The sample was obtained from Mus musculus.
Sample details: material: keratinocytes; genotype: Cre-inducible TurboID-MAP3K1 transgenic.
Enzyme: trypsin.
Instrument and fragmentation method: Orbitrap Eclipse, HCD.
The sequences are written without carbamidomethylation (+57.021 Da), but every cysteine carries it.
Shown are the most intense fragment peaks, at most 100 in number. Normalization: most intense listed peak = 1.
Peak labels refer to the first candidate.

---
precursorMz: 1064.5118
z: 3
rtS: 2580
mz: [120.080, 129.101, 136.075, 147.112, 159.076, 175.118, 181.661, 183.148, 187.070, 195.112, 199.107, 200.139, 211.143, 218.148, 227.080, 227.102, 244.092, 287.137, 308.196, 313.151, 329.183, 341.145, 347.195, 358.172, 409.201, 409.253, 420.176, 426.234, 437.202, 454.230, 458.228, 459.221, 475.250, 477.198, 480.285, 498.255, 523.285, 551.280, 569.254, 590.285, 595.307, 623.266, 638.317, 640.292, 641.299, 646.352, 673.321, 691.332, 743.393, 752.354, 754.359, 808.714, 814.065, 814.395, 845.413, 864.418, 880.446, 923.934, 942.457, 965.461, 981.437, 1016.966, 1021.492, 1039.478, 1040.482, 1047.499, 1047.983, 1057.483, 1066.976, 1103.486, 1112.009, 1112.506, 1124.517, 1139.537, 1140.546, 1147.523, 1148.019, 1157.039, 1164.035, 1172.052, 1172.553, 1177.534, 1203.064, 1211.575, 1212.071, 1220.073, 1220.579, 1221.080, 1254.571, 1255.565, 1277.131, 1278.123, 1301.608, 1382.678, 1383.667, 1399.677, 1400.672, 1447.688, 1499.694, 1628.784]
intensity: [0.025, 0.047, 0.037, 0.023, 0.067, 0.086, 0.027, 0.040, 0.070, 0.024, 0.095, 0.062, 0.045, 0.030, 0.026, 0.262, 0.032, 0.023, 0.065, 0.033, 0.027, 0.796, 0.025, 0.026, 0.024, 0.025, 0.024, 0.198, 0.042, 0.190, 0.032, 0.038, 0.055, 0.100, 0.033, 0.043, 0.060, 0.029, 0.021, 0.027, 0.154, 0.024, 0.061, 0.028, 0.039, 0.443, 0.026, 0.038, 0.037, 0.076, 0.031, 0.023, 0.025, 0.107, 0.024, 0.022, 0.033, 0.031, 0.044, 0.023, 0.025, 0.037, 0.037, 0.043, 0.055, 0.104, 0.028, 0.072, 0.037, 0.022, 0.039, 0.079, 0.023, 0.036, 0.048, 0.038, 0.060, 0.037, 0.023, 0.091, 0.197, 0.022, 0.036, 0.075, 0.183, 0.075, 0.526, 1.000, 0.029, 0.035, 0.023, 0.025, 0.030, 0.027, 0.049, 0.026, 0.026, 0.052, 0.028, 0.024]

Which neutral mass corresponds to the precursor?
Taking the proton mass 1.00728 off the m/z and then multiplying by 3 gives 3190.514 Da.

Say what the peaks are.
147.11 y1 +K | 218.15 y2 +A | 347.20 y3 +E | 475.25 y4 +Q | 638.32 y5 +Y | 752.35 y6 +N | 880.45 y7 +K | 1040.48 y8 +C | 1139.54 y9 +V | 1254.57 y10 +D | 1382.68 y11 +K | 1220.07 y21++ | 187.07 b2 +DA | 640.29 b6 | 1220.58 b22++ | 129.10 y1-H2O | 200.14 y2-H2O | 329.18 y3-H2O | 458.23 y4-NH3 | 1057.48 y18-H2O++ | 623.27 b6-NH3 | 1147.52 b21-H2O++ | 1148.02 b21-NH3++ | 1211.58 b22-H2O++ | 1212.07 b22-NH3++ | 159.08 a2 | 308.20 int. LPP | 341.15 int. PEN | 454.23 int. IPEN | 498.26 int. PLTAD | 551.28 int. PENLP | 595.31 int. PPLTAD | 120.08 imm F | 136.08 imm Y | 1140.55 y9 13C | 1221.08 b22++ 13C | 1255.57 y10 13C

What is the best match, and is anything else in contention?
DAIPENLPPLTADFAEDKDVCKNYQEAK - very high, 99%

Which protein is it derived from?
Albumin (ALB, P02769, Bos taurus), residues 319 to 346.